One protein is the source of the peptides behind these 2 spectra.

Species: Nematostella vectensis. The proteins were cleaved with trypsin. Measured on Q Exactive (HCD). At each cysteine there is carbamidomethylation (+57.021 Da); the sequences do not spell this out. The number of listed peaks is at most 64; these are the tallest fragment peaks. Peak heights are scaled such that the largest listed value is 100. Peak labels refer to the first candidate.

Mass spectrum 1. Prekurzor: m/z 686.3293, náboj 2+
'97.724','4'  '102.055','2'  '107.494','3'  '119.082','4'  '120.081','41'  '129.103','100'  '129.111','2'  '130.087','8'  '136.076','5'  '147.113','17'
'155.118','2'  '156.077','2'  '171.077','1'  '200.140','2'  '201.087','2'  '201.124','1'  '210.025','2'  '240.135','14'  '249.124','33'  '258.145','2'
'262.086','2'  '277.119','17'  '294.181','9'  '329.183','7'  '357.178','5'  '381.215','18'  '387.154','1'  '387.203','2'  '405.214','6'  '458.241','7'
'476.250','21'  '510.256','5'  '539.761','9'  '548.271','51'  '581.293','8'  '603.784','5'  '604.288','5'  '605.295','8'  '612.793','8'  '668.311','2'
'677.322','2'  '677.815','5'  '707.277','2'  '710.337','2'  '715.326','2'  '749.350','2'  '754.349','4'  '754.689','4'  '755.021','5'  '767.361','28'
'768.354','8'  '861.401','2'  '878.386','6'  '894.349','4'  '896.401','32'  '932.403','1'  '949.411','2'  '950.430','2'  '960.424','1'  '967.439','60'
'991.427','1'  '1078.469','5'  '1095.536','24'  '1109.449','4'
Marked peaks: 147.11: y1; 294.18: y2; 381.22: y3; 510.26: y4; 581.29: y5; 710.34: y6; 767.36: y7; 896.40: y8; 967.44: y9; 1095.54: y10; 548.27: y10^2+; 612.79: y11^2+; 277.12: b2; 405.21: b3; 476.25: b4; 605.30: b5; 991.43: b9; 1078.47: b10; 129.10: y1-H2O; 130.09: y1-NH3; 749.35: y7-H2O; 878.39: y8-H2O; 539.76: y10-NH3^2+; 603.78: y11-H2O^2+; 387.20: b3-H2O; 458.24: b4-H2O; 249.12: a2; 677.32: parent-H2O^2+; 677.82: parent-NH3^2+; 200.14: internal-KA; 201.09: internal-AE; 240.14: internal-EK-H2O; 258.15: internal-EK; 329.18: internal-EKA; 387.15: internal-AEGE; 102.06: immonium E; 120.08: immonium F; 604.29: y11-H2O^2+ isotope
First choice: FEKAEGEAESFK
Confidence: 0.99

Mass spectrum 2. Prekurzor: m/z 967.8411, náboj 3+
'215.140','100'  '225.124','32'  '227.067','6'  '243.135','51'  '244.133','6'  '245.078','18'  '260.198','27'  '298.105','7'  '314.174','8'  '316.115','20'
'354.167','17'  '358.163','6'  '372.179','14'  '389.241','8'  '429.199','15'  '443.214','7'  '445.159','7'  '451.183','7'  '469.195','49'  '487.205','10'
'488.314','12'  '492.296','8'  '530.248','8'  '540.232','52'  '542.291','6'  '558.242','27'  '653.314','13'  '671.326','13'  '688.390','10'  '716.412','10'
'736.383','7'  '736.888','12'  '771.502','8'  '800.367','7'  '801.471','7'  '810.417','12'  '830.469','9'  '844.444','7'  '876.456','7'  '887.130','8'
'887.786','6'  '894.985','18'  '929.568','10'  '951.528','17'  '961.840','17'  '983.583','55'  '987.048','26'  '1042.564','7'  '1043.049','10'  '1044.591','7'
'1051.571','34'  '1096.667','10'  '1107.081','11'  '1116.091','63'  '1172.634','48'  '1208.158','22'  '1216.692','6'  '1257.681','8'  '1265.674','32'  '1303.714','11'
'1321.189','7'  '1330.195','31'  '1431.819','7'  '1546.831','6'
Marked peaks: 260.20: y2; 389.24: y3; 488.31: y4; 688.39: y6; 801.47: y7; 929.57: y8; 1044.59: y9; 1216.69: y11; 1303.71: y12; 1431.82: y13; 716.41: y13^2+; 1546.83: y14; 830.47: y15^2+; 894.99: y16^2+; 951.53: y17^2+; 987.05: y18^2+; 1051.57: y19^2+; 1116.09: y20^2+; 1172.63: y21^2+; 1208.16: y22^2+; 1265.67: y23^2+; 1330.20: y24^2+; 887.13: y24^3+; 243.14: b2; 372.18: b3; 487.21: b4; 558.24: b5; 671.33: b6; 800.37: b7; 1042.56: y19-H2O^2+; 1043.05: y19-NH3^2+; 1107.08: y20-H2O^2+; 1321.19: y24-H2O^2+; 225.12: b2-H2O; 354.17: b3-H2O; 469.20: b4-H2O; 540.23: b5-H2O; 653.31: b6-H2O; 215.14: a2; 530.25: a5; 961.84: parent-H2O^3+; 227.07: internal-ED-H2O; 245.08: internal-ED; 298.11: internal-EDA-H2O; 314.17: internal-ALE; 316.12: internal-EDA; 358.16: internal-LED; 429.20: internal-LEDA; 443.21: internal-ALEE
First choice: ELEDALEEAIELDKSTADKLAEVELK
Confidence: 0.99

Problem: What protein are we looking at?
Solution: Tropomyosin (NEMVEDRAFT_v1g210012, A7SC63).

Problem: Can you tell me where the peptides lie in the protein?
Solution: FEKAEGEAESFK (42-53), ELEDALEEAIELDKSTADKLAEVELK (107-132).

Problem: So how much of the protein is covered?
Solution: 38 of 281 residues (14%).